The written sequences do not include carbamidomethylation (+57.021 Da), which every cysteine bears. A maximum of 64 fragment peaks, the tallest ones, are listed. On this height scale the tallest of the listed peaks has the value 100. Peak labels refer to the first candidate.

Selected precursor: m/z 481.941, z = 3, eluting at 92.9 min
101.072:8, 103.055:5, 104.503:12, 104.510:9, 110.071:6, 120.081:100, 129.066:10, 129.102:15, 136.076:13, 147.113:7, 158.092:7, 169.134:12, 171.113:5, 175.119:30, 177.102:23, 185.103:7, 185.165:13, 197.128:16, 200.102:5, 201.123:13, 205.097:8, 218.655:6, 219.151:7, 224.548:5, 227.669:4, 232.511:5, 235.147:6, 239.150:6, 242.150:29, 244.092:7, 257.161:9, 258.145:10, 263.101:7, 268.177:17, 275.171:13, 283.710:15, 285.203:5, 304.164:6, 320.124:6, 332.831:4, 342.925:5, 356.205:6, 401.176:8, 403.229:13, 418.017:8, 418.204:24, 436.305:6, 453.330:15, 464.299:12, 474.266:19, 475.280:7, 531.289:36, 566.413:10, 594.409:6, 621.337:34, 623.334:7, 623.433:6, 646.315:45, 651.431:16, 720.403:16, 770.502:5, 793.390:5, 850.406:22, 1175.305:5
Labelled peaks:
- 175.119: y1 +R
- 304.164: y2 +E
- 418.204: y3 +N
- 531.289: y4 +I
- 646.315: y5 +D
- 793.390: y6 +F
- 850.406: y7 +G
- 285.203: b2 +KR
- 594.409: b5 +PVI
- 651.431: b6 +G
- 158.092: y1-NH3
- 401.176: y3-NH3
- 268.177: b2-NH3
- 464.299: b4-NH3
- 566.413: a5
- 623.433: a6
- 169.134: internal PV-CO
- 171.113: internal IG
- 177.102: internal GF-CO
- 197.128: internal PV
- 205.097: internal GF
- 244.092: internal NE
- 263.101: internal FD
- 320.124: internal GFD
- 120.081: imm F
Possible identities:
- KRPVIGFDINER 99%
Modifications: none
Formula: C64H106N20O18
Theoretical neutral mass: 1442.7994 Da
Bonds covered: 8 of 11
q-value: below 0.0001
Neutral mass: 1442.801 Da
Residues whose order the peaks leave open: K1-R2, P3-I5

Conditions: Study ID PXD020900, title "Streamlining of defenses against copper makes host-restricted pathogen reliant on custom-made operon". The sample material stems from Bordetella bronchiseptica. Sample conditions: material: cells; medium: Stainer-Scholte medium. Proteins were cut into peptides with trypsin. Spectra from Q Exactive.